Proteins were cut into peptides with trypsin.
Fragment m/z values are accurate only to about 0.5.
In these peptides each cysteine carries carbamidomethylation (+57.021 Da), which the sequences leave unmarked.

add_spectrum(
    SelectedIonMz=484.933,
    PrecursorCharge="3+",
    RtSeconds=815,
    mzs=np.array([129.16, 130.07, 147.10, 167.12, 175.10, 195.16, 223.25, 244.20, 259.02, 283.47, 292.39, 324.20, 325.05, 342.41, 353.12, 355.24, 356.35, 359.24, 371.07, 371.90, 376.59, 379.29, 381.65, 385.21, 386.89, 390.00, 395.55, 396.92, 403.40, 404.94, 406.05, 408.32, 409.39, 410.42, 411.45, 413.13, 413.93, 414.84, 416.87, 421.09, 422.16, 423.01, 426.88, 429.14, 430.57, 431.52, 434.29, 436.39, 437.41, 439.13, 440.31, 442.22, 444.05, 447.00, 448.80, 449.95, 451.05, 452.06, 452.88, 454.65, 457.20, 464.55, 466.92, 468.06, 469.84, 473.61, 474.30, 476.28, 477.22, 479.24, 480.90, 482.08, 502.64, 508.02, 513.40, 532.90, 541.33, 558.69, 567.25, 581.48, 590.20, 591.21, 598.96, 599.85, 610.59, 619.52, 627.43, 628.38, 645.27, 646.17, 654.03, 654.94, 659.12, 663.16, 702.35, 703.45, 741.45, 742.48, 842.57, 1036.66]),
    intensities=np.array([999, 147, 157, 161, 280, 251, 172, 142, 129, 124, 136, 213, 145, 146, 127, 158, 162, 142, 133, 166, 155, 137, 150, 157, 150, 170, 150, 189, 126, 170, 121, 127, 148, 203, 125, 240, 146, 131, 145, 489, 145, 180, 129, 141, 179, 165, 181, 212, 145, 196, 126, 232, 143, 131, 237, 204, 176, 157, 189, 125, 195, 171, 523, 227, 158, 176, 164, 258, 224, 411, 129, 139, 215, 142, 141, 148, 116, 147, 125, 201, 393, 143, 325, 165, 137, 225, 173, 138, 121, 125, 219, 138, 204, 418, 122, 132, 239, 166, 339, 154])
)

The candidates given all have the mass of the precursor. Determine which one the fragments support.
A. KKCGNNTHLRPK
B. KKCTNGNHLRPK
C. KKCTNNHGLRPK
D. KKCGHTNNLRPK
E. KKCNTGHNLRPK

D fits best. Matching the b and y ions to the spectrum gives 12 for A, 11 for B, 12 for C, 17 for D and 12 for E.

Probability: 99%
Peak identities: 147.10 y1; 244.20 y2; 513.40 y4; 627.43 y5; 741.45 y6; 842.57 y7; 1036.66 y9; 598.96 y10++; 663.16 y11++; 474.30 b4; 129.16 b2++ or y1-H2O; 654.03 b11++ or y11-H2O++; 479.24 prec-H2O+++